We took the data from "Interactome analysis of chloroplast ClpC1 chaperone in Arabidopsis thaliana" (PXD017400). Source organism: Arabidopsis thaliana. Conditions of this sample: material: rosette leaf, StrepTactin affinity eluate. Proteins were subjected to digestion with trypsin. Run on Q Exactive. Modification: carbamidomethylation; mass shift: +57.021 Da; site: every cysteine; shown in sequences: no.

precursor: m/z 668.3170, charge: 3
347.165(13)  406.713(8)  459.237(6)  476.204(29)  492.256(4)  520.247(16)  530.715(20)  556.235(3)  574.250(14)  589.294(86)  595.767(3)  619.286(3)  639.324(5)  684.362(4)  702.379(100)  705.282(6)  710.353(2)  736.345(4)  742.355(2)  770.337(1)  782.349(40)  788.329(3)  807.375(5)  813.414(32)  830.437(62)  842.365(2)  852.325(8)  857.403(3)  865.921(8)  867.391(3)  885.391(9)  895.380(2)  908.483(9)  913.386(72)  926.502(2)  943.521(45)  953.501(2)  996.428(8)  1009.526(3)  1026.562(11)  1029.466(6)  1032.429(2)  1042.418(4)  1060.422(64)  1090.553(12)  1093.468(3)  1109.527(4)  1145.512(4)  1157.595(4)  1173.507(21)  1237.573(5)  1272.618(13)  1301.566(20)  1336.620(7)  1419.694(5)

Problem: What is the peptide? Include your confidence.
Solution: AHPDVFN(+0.98)MM(+15.99)LQILEDGR
Confidence: 99%

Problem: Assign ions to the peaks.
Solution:
- 347.165: y3
- 406.713: y7-H2O++
- 476.204: y4
- 492.256: a5
- 520.247: b5
- 530.715: b9++
- 574.250: PDVFN(+0.98) internal
- 589.294: y5
- 684.362: y6-H2O
- 702.379: y6
- 710.353: y12-CH4SO++
- 742.355: y12++
- 782.349: b7
- 813.414: y7-NH3
- 830.437: y7
- 885.391: a8
- 895.380: b8-H2O
- 913.386: b8
- 926.502: y8-NH3
- 943.521: y8
- 996.428: b9-CH4SO
- 1026.562: y9-CH4SO
- 1032.429: a9
- 1042.418: b9-H2O
- 1060.422: b9
- 1090.553: y9
- 1145.512: a10
- 1157.595: y10-CH4SO
- 1173.507: b10
- 1237.573: b11-CH4SO
- 1272.618: y11-CH4SO
- 1301.566: b11
- 1336.620: y11
- 1419.694: y12-CH4SO

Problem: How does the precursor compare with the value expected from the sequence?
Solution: We calculate m/z 668.3169, so the error is +0.2 ppm.